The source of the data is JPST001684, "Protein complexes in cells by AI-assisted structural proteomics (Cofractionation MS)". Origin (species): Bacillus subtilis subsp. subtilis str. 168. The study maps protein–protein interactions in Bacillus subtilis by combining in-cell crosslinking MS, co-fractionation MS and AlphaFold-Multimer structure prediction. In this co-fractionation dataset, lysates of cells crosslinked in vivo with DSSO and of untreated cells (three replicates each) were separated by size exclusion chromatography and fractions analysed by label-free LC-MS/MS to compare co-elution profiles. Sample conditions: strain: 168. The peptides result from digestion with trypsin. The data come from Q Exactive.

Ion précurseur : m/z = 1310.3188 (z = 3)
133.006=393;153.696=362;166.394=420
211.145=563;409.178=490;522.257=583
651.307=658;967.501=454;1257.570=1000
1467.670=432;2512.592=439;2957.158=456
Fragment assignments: y3+ = 409.18; y4+ = 522.26; y5+ = 651.31; y10+ = 1257.57; y12-NH3+ = 1467.67; int(PL) = 211.15
Call: NKSPLLVGLGDTFNVVASDAMAMLQVTNEYVELM[Oxidation]DK
Conf.: possible
Precursor neutral mass: 3927.935 Da